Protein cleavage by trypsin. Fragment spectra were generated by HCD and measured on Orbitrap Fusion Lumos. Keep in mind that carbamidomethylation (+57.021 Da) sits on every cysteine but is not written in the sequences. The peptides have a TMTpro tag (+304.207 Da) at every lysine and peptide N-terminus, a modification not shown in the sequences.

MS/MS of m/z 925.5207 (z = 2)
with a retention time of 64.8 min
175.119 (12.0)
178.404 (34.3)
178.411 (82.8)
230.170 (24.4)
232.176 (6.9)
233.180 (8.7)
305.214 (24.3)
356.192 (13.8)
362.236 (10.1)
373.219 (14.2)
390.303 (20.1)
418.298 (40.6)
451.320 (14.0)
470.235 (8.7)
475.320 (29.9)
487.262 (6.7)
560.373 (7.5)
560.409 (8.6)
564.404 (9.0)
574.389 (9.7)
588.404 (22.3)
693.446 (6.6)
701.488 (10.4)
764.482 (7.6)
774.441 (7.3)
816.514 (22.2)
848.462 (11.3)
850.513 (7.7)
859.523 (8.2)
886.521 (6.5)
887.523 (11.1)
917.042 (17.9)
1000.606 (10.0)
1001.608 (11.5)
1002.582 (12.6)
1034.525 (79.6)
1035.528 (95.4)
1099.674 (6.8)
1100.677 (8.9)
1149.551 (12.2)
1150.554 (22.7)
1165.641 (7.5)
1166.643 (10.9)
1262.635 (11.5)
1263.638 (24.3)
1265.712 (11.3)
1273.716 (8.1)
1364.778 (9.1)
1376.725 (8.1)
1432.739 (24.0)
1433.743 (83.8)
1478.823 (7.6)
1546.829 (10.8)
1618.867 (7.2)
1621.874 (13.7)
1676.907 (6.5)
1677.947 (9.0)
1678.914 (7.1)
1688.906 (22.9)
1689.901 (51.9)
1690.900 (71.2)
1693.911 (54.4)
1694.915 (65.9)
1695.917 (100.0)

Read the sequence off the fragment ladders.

The neutral mass is 1849.027 Da for the 2+ precursor at m/z 925.5207.

y series, read from the C-terminus, beginning at water plus a proton (19.018):
y1 175.119: +156.101 = R
y3 373.219: +198.100 = a gap that could be P + T
y4 487.262: +114.043 = N
y? 848.462: +361.200 = a stretch of undetermined residues
y? 1034.525: +186.063 = a gap that could be W, or A + D, or E + G
y? 1149.551: +115.026 = D
y? 1262.635: +113.084 = L/I
y? 1432.739: +170.104 = a gap that could be A + V, or G + L/I
Going from the last y ion to the whole peptide (MH+): 417.30 = L/I with the terminal +304.21

b ladder as read from the N-terminus, with a proton (1.007) as the base:
b1 418.298: +417.291 = L/I with the terminal +304.21
b2 475.320: +57.022 = G
b3 588.404: +113.084 = L/I
b4 701.488: +113.084 = L/I
b5 816.514: +115.026 = D
b? 1002.582: +186.068 = a gap that could be W, or A + D, or E + G
b? 1165.641: +163.059 = Y

The complement of y 487.262 lies 198.14 from b 1165.641: a gap consistent with V + V

Sequence with mass gaps: LGLLD[186.068]Y[198.14]N[198.100]R. Mass does not tell L from I, so L stands for either.

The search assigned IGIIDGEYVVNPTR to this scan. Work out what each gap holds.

GE weighs 186.064, for the gap of 186.068.
VV weighs 198.137, for the gap of 198.14.
PT weighs 198.100, for the gap of 198.100.
Calculated mass 1849.027 Da; observed 1849.027 Da.

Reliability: 99%
Labelled peaks: 175.119 y1+, 305.214 cleaved tag, 356.192 y3-NH3+, 373.219 y3+, 390.303 a1+, 418.298 b1+, 470.235 y4-NH3+, 475.320 b2+, 487.262 y4+, 560.409 a3+, 588.404 b3+, 701.488 b4+, 816.514 b5+, 848.462 y7+, 1002.582 b7+, 1034.525 y9+, 1035.528 y9+ 13C, 1149.551 y10+, 1165.641 b8+, 1262.635 y11+, 1432.739 y13+